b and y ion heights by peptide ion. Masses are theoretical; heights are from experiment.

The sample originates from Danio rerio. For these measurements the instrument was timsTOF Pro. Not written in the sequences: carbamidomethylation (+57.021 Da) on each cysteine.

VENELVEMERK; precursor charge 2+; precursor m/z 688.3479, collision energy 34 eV
229.118, 23 b2;
303.214, 40 y2;
343.161, 31 b3;
432.257, 20 y3;
472.204, 100 b4;
563.297, 76 y4;
585.288, 21 b5;
684.356, 14 b6;
692.340, 49 y5;
791.408, 41 y6;
813.399, 12 b7;
904.492, 78 y7;
1033.535, 22 y8;
1147.578, 5 y9;
1229.583, 10 b10

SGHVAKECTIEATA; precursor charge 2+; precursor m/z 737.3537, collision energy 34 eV
262.140, 42 y3;
282.120, 72 b3;
381.188, 63 b4;
391.182, 33 y4;
452.225, 100 b5;
504.266, 35 y5;
580.320, 39 b6;
605.314, 44 y6;
709.363, 48 b7;
765.345, 9 y7;
869.393, 33 b8;
894.387, 25 y8;
970.441, 38 b9;
1022.482, 9 y9;
1083.525, 63 b10;
1093.519, 21 y10;
1212.568, 16 b11;
1283.605, 16 b12

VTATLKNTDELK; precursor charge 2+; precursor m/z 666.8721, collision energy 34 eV
260.197, 71 y2;
272.160, 61 b3;
373.208, 23 b4;
389.239, 95 y3;
486.292, 23 b5;
504.266, 100 y4;
605.314, 27 y5;
614.387, 71 b6;
719.357, 29 y6;
728.430, 13 b7;
829.478, 31 b8;
847.452, 44 y7;
944.505, 56 b9;
960.536, 40 y8;
1061.584, 50 y9;
1073.547, 24 b10;
1132.621, 44 y10;
1186.631, 29 b11

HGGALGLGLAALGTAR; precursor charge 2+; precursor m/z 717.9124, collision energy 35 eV
252.109, 64 b3;
323.146, 62 b4;
436.230, 44 b5;
493.252, 69 b6;
588.346, 51 y6;
606.336, 24 b7;
829.489, 62 y9;
999.595, 100 y11

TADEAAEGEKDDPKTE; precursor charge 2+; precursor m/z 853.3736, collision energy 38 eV
288.119, 11 b3;
377.203, 5 y3;
417.162, 28 b4;
474.256, 100 y4;
488.199, 27 b5;
559.236, 4 b6;
589.283, 22 y5;
688.278, 10 b7;
704.310, 27 y6;
745.300, 14 b8;
832.405, 10 y7;
874.342, 6 b9;
961.447, 12 y8;
1002.437, 17 b10;
1018.469, 24 y9;
1117.464, 18 b11;
1147.511, 20 y10;
1218.548, 5 y11;
1232.491, 21 b12;
1289.586, 5 y12

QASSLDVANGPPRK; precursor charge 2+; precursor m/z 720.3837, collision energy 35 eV
200.103, 27 b2;
287.135, 40 b3;
303.214, 41 y2;
374.167, 21 b4;
400.267, 60 y3;
487.251, 37 b5;
497.319, 90 y4;
554.341, 50 y5;
602.278, 8 b6;
668.384, 100 y6;
701.346, 37 b7;
739.421, 50 y7;
772.384, 16 b8;
838.489, 50 y8;
953.516, 77 y9;
1040.501, 18 b11;
1066.600, 16 y10;
1153.632, 34 y11;
1240.664, 20 y12

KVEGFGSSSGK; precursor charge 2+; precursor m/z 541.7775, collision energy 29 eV
204.134, 61 y2;
228.171, 70 b2;
291.166, 53 y3;
357.213, 9 b3;
378.198, 100 y4;
465.230, 9 y5;
522.252, 24 y6;
561.303, 54 b5;
618.325, 38 b6;
669.320, 8 y7;
705.357, 47 b7;
726.342, 34 y8;
792.389, 65 b8;
855.384, 50 y9;
879.421, 42 b9;
936.442, 32 b10;
954.453, 62 y10

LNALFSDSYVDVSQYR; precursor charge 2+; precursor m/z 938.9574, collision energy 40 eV
228.134, 38 b2;
299.171, 62 b3;
412.255, 100 b4;
466.241, 47 y3;
553.273, 29 y4;
559.324, 39 b5;
646.356, 26 b6;
652.341, 22 y5;
761.383, 27 b7;
767.368, 33 y6;
848.415, 26 b8;
866.437, 15 y7;
1029.500, 13 y8;
1116.532, 25 y9;
1231.559, 6 y10;
1318.591, 6 y11;
1465.659, 15 y12;
1578.743, 16 y13

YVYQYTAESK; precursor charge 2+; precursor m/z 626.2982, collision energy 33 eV
263.139, 73 b2;
363.187, 77 y3;
426.202, 59 b3;
434.225, 40 y4;
535.272, 58 y5;
554.261, 26 b4;
698.336, 100 y6;
826.394, 28 y7;
989.457, 11 y8;
1088.526, 27 y9